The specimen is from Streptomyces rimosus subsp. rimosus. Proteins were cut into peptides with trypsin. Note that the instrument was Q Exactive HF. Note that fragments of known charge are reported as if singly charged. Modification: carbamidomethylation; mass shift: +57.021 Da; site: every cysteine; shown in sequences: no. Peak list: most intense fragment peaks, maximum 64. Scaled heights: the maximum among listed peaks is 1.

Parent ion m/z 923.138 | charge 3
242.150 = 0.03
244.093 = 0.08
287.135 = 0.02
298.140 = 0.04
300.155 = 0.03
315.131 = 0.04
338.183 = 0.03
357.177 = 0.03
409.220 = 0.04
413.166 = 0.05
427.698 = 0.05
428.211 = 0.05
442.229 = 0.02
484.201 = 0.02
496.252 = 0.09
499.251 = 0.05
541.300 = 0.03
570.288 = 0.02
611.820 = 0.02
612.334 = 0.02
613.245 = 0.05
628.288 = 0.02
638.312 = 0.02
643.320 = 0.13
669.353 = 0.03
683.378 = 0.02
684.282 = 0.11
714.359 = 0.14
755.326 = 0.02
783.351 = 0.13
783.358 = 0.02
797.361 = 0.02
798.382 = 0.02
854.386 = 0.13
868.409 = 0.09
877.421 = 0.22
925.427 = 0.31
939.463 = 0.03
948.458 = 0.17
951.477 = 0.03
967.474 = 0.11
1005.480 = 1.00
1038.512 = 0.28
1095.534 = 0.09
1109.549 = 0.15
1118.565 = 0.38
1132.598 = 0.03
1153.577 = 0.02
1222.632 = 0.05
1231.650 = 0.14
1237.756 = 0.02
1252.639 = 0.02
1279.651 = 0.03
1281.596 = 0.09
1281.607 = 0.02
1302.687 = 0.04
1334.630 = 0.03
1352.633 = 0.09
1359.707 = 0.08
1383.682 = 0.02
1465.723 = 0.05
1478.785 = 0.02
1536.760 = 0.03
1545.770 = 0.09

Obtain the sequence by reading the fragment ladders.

Precursor: m/z 923.138; charge: 3+; neutral mass: 2766.392 Da.

The y ladder begins at 19.018 (water plus a proton) and is read from the C-terminus:
y2 338.183: +319.165 = tentatively R + Y, order unknown
y3 409.220: +71.037 = A
y4 496.252: +87.032 = S
y5 643.320: +147.068 = F
y6 714.359: +71.039 = A
y7 877.421: +163.062 = Y
y8 948.458: +71.037 = A
y9 1005.480: +57.022 = G
y10 1118.565: +113.085 = L/I
y11 1231.650: +113.085 = L/I
y12 1302.687: +71.037 = A
y13 1359.707: +57.020 = G
y(n) 1545.770: +186.063 = tentatively W, or A + D, or E + G, order unknown
MH+ exceeds the last y ion by 1221.63, corresponding to unidentified residues

b series (read from the N-terminus; start 1.007, a proton):
b(n) 868.409: +867.402 = unidentified residues
b(n) 967.474: +99.065 = V
b(n) 1038.512: +71.038 = A
b(n) 1109.549: +71.037 = A
b(n) 1222.632: +113.083 = L/I
b(n) 1279.651: +57.019 = G
b(n) 1465.723: +186.072 = tentatively W, or A + D, or E + G, order unknown
b(n) 1536.760: +71.037 = A

Between the cleavages of b 1279.651 and y 1359.707, by the precursor mass: 129.05 = E

So far the sequence reads {867.402}VAALGEGALLGAYAFSA{319.165}, with masses in place of the unread parts. Any L could be I.

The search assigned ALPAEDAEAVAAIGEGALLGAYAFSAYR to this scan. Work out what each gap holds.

Gap 867.402 -> ALPAEDAEA (867.397)
Gap 319.165 -> YR (319.164)
Peptide mass: 2766.386 Da (calculated).

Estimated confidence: 0.99
Identified fragments: AVA internal (242.150) | GEG internal (244.093) | PAE internal (298.140) | EAV internal (300.155) | GEGA internal (315.131) | y2 (338.183) | IGEG internal (357.177) | y3 (409.220) | PAED internal (413.166) | PAEDA internal (484.201) | y4 (496.252) | PAEDAE internal (613.245) | y5 (643.320) | y6 (714.359) | b9 (868.409) | y7 (877.421) | y8 (948.458) | b10 (967.474) | y9 (1005.480) | b11 (1038.512) | b12 (1109.549) | y10 (1118.565) | b13 (1222.632) | y11 (1231.650) | b14 (1279.651) | y12 (1302.687) | y13 (1359.707) | b16 (1465.723) | b17 (1536.760) | y15 (1545.770)